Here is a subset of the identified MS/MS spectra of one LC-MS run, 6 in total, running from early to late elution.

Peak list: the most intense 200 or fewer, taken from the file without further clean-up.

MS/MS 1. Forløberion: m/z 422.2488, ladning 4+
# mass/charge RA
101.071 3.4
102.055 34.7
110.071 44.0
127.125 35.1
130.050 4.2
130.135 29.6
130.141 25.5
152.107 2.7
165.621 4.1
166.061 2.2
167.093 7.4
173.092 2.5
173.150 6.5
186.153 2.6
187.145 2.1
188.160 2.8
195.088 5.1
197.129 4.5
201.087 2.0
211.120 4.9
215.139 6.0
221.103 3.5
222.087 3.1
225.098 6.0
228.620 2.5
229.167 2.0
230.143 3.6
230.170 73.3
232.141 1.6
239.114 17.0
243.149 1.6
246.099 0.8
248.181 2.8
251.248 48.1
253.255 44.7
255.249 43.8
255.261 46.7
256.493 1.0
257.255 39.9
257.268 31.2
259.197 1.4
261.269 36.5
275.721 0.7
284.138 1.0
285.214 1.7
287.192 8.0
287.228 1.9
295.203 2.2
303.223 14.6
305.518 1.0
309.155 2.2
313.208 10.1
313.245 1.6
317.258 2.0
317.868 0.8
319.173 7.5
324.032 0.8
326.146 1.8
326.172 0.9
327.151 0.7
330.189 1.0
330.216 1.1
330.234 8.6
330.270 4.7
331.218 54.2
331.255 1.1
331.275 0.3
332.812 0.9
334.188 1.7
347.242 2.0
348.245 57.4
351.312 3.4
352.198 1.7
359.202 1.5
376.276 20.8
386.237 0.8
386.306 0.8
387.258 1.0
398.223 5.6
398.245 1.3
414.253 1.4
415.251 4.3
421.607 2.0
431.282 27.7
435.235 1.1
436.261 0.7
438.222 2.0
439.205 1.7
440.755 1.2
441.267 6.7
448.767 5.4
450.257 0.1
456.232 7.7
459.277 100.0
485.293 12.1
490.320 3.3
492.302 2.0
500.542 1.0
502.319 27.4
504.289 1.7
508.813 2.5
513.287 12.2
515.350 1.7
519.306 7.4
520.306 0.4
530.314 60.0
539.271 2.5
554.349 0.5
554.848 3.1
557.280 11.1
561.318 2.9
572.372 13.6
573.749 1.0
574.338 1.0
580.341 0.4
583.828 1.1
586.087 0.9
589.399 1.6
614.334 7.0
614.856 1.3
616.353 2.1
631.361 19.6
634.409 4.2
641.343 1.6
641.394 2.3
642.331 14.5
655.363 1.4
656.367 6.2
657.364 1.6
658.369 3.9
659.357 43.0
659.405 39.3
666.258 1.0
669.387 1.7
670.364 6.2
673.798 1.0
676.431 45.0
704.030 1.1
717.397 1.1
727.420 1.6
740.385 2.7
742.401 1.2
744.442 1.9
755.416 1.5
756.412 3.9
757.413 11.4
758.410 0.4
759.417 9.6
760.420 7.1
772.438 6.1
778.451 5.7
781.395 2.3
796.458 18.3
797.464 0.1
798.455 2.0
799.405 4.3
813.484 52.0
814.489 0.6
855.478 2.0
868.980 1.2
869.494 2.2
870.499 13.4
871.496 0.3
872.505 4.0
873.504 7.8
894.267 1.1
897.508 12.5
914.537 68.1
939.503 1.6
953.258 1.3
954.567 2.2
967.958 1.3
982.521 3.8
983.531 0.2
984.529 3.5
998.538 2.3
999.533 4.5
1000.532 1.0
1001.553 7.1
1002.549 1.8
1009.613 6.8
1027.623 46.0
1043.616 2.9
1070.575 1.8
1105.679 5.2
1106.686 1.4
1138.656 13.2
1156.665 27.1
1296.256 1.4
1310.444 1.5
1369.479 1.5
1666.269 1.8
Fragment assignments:
376.276  y1
589.399  y3
295.203  y3²⁺
676.431  y4
813.484  y5
914.537  y6
305.518  y6³⁺
1027.623  y7
1156.665  y8
331.218  b1
459.277  b2
530.314  b3
659.357  b4
772.438  b5
515.350  y2-NH3
572.372  y3-NH3
659.405  y4-NH3
796.458  y5-NH3
398.245  y5-H2O²⁺
897.508  y6-NH3
448.767  y6-H2O²⁺
1009.613  y7-H2O
1138.656  y8-H2O
441.267  b2-H2O
513.287  b3-NH3
641.343  b4-H2O
642.331  b4-NH3
755.416  b5-NH3
855.478  b6-H2O
303.223  a1
431.282  a2
502.319  a3
631.361  a4
744.442  a5
173.092  int AE-CO
187.145  int LT-CO
197.129  int LT-H2O
201.087  int AE
211.120  int TH-CO
215.139  int LT
221.103  int TH-H2O
225.098  int HS
239.114  int TH
326.146  int THS
334.188  int LTH-H2O
352.198  int LTH
438.222  int HSGR
101.071  Imm-Q
102.055  Imm-E
110.071  Imm-H
230.170  cleaved tag
127.125  reporter ion
130.135  reporter ion
130.141  reporter ion
327.151  int THS isotope
797.464  y5-NH3 isotope
814.489  y5 isotope
Sequence: [TMT6plex]-TQAELTHSGRK[TMT6plex] [secure, 99%]
Modified residues: a TMT 6/10/11-plex tag on the N-terminus and a TMT 6/10/11-plex tag on K11 | Mass error: +2.1 ppm | Cleavages seen: 9 of 10 | Measured neutral mass: 1684.966 Da

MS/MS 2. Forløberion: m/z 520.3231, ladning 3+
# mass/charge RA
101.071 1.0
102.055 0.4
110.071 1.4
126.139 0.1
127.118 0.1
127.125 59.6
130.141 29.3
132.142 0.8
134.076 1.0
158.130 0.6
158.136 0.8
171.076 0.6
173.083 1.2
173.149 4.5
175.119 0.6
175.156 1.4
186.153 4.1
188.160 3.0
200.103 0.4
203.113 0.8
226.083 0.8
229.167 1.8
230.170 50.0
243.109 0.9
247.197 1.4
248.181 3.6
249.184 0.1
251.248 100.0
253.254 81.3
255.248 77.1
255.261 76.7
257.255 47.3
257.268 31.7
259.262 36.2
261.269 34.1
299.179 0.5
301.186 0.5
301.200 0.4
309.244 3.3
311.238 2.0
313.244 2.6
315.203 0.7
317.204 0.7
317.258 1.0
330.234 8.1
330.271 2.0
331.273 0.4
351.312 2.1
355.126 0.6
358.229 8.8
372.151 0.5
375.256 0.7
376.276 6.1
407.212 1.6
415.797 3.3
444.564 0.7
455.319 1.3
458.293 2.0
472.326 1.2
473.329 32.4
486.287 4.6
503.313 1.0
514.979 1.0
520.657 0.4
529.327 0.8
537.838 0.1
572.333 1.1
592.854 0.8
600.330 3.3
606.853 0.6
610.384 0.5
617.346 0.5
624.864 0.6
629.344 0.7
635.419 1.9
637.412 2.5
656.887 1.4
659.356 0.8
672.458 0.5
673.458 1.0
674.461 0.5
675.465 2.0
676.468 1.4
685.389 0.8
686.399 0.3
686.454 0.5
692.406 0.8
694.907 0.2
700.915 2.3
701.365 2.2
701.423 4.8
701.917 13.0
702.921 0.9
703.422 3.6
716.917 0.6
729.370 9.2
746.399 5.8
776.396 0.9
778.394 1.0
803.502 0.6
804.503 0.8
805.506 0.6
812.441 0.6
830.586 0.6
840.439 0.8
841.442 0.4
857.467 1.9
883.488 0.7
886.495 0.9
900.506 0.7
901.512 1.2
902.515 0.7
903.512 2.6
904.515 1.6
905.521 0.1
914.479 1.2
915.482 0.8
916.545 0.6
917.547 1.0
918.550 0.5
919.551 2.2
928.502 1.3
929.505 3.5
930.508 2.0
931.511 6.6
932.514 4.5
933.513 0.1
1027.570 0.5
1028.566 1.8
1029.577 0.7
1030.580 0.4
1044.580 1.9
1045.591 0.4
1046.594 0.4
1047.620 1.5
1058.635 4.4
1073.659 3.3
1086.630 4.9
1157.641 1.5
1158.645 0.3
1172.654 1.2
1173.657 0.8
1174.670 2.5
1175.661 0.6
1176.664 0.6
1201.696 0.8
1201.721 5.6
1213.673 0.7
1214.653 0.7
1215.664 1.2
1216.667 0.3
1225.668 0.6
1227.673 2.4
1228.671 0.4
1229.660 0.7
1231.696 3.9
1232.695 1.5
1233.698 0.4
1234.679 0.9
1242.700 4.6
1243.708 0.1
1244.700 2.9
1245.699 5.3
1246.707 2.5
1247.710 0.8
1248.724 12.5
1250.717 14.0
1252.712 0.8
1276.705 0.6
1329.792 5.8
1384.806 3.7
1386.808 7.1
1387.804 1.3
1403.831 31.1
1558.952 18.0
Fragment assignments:
376.276  y1
473.329  y2
830.586  y3
415.797  y3²⁺
1201.721  y6
358.229  b1
486.287  b2
600.330  b3
729.370  b4
1086.630  b5
455.319  y2-H2O
592.854  y6-NH3²⁺
330.234  a1
458.293  a2
572.333  a3
1058.635  a5
1558.952  prec
101.071  Imm-Q
102.055  Imm-E
230.170  cleaved tag
127.125  reporter ion
130.141  reporter ion
Sequence: [TMT6plex]-QQNEK[TMT6plex]PK[TMT6plex] [probable, 90%]
Modified residues: a TMT 6/10/11-plex tag on the N-terminus, a TMT 6/10/11-plex tag on K5 and a TMT 6/10/11-plex tag on K7 | Mass error: +1.8 ppm | Cleavages seen: 6 of 6 | Measured neutral mass: 1557.947 Da

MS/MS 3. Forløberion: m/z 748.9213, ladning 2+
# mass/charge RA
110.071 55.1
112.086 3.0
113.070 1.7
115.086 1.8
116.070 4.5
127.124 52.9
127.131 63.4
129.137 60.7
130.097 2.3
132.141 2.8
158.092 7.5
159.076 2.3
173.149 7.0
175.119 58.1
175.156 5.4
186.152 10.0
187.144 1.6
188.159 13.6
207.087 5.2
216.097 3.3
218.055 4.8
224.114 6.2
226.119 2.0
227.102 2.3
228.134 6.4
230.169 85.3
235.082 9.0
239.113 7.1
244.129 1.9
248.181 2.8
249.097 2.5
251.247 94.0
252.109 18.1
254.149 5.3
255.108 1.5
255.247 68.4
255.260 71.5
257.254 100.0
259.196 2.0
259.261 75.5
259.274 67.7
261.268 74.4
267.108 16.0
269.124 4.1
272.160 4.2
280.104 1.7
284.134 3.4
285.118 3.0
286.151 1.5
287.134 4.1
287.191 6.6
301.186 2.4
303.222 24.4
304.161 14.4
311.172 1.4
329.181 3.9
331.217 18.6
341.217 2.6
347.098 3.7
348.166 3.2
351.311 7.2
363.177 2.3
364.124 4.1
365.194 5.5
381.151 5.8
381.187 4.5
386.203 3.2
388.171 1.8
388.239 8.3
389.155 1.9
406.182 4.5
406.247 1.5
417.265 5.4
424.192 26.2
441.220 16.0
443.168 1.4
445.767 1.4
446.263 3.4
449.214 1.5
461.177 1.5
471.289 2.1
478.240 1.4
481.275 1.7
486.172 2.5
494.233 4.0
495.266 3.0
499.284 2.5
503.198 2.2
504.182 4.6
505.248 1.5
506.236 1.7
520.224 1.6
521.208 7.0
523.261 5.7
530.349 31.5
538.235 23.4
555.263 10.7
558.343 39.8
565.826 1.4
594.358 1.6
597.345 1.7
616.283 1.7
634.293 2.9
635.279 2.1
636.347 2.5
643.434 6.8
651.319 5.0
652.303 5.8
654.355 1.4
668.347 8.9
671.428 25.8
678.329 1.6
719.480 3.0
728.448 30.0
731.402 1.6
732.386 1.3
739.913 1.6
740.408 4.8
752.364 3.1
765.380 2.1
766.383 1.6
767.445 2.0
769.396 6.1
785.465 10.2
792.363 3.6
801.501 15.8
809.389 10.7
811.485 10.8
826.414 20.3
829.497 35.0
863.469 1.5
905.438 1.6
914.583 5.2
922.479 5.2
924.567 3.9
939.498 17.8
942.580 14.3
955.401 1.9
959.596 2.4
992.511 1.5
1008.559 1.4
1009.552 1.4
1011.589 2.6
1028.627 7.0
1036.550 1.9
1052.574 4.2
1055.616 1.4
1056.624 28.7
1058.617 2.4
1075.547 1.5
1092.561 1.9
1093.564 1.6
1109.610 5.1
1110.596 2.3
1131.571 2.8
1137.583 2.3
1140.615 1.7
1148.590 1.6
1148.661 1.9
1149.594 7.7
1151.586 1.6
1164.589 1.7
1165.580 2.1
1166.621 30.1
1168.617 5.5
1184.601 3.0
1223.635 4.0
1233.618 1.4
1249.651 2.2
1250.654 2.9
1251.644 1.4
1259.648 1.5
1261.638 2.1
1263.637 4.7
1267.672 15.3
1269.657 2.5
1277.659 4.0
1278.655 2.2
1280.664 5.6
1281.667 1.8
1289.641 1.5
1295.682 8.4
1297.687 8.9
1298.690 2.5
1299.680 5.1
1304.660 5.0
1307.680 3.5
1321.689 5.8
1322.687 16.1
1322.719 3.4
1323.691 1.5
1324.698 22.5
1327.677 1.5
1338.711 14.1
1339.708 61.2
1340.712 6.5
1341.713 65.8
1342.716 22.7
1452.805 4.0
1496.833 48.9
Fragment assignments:
175.119  y1
304.161  y2
441.220  y3
555.263  y4
668.347  y5
769.396  y6
826.414  y7
939.498  y8
1052.574  y9
1109.610  y10
1166.621  y11
331.217  b1
388.239  b2
558.343  b4
671.428  b5
728.448  b6
829.497  b7
942.580  b8
1056.624  b9
597.345  b10²⁺
1322.719  b11
158.092  y1-NH3
286.151  y2-H2O
287.134  y2-NH3
424.192  y3-NH3
538.235  y4-NH3
651.319  y5-NH3
752.364  y6-NH3
809.389  y7-NH3
922.479  y8-NH3
1149.594  y11-NH3
811.485  b7-H2O
924.567  b8-H2O
303.222  a1
417.265  a3
530.349  a4
643.434  a5
801.501  a7
914.583  a8
1028.627  a9
739.913  prec-H2O²⁺
740.408  prec-NH3²⁺
1496.833  prec
228.134  int GGL
254.149  int LGT-H2O
272.160  int LGT
311.172  int TLN-H2O
329.181  int TLN
341.217  int GGLL
365.194  int LNH
381.151  int NHE
386.203  int GTLN
494.233  int LNHE
110.071  Imm-H
112.086  Imm-R-NH3
230.169  cleaved tag
127.124  reporter ion
127.131  reporter ion
129.137  reporter ion
Sequence: [TMT6plex]-TGGLLGTLNHER [secure, 99%]
Modified residues: a TMT 6/10/11-plex tag on the N-terminus | Mass error: -2.0 ppm | Cleavages seen: 11 of 11 | Measured neutral mass: 1495.828 Da

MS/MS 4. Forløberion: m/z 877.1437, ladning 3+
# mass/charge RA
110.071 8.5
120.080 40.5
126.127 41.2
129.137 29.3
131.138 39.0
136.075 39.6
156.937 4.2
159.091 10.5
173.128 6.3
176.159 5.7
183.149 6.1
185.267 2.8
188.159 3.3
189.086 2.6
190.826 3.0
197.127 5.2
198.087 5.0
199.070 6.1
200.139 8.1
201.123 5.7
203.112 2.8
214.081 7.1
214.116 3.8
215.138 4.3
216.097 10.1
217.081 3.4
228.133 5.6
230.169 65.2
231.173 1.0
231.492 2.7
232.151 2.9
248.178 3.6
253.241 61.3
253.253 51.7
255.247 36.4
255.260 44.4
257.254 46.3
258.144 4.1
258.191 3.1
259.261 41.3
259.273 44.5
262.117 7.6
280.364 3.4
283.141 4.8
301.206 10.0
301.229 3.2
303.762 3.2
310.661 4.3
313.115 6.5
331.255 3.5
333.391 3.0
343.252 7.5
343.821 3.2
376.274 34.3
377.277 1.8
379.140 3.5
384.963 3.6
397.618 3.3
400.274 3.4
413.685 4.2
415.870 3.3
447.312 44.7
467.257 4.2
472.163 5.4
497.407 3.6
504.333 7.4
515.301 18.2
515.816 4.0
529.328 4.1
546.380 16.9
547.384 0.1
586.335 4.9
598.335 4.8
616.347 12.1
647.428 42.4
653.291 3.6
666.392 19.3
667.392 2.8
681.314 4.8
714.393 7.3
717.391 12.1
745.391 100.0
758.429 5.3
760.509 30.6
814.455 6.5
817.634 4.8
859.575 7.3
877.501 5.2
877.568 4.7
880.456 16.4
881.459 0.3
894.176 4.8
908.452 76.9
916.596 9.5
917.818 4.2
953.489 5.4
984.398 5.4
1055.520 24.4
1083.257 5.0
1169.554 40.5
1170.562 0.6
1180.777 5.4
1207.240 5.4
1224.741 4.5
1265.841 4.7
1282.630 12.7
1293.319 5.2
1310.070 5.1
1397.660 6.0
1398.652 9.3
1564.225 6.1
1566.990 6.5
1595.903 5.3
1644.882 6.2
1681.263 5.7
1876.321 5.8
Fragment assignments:
376.274  y1
447.312  y2
546.380  y3
647.428  y4
760.509  y5
859.575  y6
916.596  y7
301.206  b1
400.274  b2
515.301  b3
616.347  b4
745.391  b5
908.452  b6
1055.520  b7
1169.554  b8
1397.660  b10
598.335  b4-H2O
717.391  a5
880.456  a6
173.128  int TV-CO
189.086  int DT-CO
197.127  int IT-H2O
198.087  int TN-H2O
199.070  int DT-H2O
200.139  int NI-CO
201.123  int TV
215.138  int IT
216.097  int TN
217.081  int DT
228.133  int NI
258.144  int TGV
262.117  int FN
120.080  Imm-F
136.075  Imm-Y
230.169  cleaved tag
126.127  reporter ion
129.137  reporter ion
131.138  reporter ion
231.173  cleaved tag isotope
377.277  y1 isotope
547.384  y3 isotope
881.459  a6 isotope
1170.562  b8 isotope
1398.652  b10 isotope
Sequence: [TMT6plex]-AVDTEYFNIDTNTGVITVAK[TMT6plex] [secure, 99%]
Modified residues: a TMT 6/10/11-plex tag on the N-terminus and a TMT 6/10/11-plex tag on K20 | Mass error: +1.5 ppm | Cleavages seen: 16 of 19 | Measured neutral mass: 2628.409 Da

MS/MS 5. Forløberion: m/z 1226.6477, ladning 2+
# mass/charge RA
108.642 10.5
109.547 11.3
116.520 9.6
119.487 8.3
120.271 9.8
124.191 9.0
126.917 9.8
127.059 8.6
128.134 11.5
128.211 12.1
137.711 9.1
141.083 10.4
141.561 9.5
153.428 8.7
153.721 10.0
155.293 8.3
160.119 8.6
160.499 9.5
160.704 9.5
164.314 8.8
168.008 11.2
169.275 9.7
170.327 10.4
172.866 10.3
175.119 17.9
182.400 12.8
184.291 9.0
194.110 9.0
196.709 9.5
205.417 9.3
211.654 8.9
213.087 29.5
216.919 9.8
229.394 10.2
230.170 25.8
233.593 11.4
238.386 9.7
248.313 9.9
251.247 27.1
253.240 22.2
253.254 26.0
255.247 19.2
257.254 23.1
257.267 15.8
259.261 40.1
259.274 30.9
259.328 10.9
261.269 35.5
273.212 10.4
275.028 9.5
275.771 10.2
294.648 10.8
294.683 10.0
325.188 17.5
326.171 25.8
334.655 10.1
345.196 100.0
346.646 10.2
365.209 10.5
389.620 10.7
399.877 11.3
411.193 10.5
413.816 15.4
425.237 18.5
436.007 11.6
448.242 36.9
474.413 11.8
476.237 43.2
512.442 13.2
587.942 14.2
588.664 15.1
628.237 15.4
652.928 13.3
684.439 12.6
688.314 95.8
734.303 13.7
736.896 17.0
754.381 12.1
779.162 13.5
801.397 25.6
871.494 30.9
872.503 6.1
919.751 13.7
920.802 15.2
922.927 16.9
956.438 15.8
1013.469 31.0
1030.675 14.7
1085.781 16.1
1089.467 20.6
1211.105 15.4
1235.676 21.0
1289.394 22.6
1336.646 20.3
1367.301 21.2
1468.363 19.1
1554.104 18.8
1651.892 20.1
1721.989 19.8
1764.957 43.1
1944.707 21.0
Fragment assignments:
175.119  y1
871.494  y9
1651.892  y16
1764.957  y17
345.196  b1
476.237  b2
688.314  b4
801.397  b5
1013.469  b7
448.242  a2
325.188  int NPL
326.171  int PDL
425.237  int PDIV
230.170  cleaved tag
128.134  reporter ion
872.503  y9 isotope
Sequence: [TMT6plex]-DMPDLPDIVIENPLLGGTASR [probable, 90%]
Modified residues: a TMT 6/10/11-plex tag on the N-terminus | Mass error: -3.0 ppm | Cleavages seen: 7 of 20 | Measured neutral mass: 2451.281 Da

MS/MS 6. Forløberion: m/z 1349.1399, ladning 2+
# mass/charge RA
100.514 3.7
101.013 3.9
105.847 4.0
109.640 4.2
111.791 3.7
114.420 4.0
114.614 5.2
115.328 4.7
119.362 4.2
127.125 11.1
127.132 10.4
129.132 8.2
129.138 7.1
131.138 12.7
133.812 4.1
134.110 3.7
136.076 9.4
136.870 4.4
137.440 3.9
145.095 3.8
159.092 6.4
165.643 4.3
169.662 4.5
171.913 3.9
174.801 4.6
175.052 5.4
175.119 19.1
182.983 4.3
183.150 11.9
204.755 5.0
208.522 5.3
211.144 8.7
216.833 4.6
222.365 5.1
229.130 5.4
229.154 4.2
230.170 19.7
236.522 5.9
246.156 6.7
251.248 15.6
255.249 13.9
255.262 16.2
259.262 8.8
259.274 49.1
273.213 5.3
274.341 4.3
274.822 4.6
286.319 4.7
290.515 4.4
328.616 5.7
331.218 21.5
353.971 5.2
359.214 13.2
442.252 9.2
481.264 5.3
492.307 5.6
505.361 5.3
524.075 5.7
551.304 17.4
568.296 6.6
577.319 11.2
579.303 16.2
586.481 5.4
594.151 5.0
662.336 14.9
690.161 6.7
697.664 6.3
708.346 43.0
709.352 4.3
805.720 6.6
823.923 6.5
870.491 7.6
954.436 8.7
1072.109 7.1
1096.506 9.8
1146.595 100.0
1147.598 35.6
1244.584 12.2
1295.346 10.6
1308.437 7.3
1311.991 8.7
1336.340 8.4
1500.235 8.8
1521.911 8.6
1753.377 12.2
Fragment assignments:
175.119  y1
246.156  y2
579.303  y4
708.346  y5
1146.595  y9
359.214  b1
229.130  y2-NH3
1244.584  y10-NH3
442.252  b2-CH4SO
662.336  b4-CH4SO
954.436  b6-CH4SO
331.218  a1
568.296  int PLLDE
136.076  Imm-Y
159.092  Imm-W
230.170  cleaved tag
127.125  reporter ion
127.132  reporter ion
129.132  reporter ion
129.138  reporter ion
131.138  reporter ion
709.352  y5 isotope
1147.598  y9 isotope
Sequence: [TMT6plex]-EM[Oxidation]YGYEAALYDPLLDEFWAR [probable, 90%]
Modified residues: a TMT 6/10/11-plex tag on the N-terminus and oxidation on M2 | Mass error: -0.7 ppm | Cleavages seen: 6 of 19 | Measured neutral mass: 2696.265 Da

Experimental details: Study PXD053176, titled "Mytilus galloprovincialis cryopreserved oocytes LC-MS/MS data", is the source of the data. The analysed material came from Mytilus galloprovincialis. Sample details: material: oocytes; multiplexed conditions: seawater control, DMSO 1.5 M, ethylene glycol 1.5 M, each cryoprotectant with flash freezing or monitored slow freezing; fraction: 5. Proteolytic enzyme: trypsin. Spectra were acquired on LTQ Orbitrap Elite.